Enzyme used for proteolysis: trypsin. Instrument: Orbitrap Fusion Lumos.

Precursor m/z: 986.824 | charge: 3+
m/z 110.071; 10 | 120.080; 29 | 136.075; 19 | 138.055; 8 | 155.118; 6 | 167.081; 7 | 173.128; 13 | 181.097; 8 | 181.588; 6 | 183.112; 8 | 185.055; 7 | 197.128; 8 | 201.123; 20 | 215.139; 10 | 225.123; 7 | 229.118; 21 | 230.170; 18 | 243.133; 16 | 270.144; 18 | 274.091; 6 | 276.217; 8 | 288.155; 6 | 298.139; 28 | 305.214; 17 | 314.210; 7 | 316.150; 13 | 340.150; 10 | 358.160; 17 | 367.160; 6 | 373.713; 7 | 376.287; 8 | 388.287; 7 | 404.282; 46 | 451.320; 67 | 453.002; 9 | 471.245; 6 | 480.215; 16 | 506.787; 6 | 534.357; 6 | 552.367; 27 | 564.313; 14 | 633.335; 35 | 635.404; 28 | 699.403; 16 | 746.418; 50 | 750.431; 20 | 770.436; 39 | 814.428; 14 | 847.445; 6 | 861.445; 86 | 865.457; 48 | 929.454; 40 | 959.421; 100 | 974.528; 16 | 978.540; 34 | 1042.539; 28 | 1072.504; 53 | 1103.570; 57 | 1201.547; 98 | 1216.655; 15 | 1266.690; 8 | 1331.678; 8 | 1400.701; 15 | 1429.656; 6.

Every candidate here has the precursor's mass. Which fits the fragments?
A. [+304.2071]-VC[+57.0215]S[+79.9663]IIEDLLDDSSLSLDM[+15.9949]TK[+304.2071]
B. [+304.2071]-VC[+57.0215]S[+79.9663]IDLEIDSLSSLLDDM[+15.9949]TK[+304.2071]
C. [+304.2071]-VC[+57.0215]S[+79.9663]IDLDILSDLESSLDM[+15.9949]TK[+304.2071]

[+304.2071]-VC[+57.0215]S[+79.9663]IDLEIDSLSSLLDDM[+15.9949]TK[+304.2071], labeled B. Tally of matched b and y ions: 7 for A, 12 for B and 8 for C.

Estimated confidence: almost certain, 99%
Assignments:
int SL-CO	173.128
int SL-H2O	183.112
int SL	201.123
int LE-CO	215.139
int LE-H2O	225.123
int ID	229.118
int LE	243.133
int SLS-H2O	270.144
int SLS	288.155
int IDS-H2O	298.139
tag ion	305.214
int IDS	316.150
int DLE-H2O	340.150
int DLE	358.160
a1	376.287
b1	404.282
y1	451.320
int IDLE	471.245
y2-H2O	534.357
y2	552.367
b2	564.313
b3-H3PO4	633.335
y3-CH4SO	635.404
y3	699.403
b4-H3PO4	746.418
y4-CH4SO	750.431
y4	814.428
b5-H3PO4	861.445
y5-CH4SO	865.457
y5	929.454
b5	959.421
b6-H3PO4	974.528
y6-CH4SO	978.540
y6	1042.539
b6	1072.504
b7-H3PO4	1103.570
b7	1201.547
b8-H3PO4	1216.655
b9-H3PO4	1331.678
b9	1429.656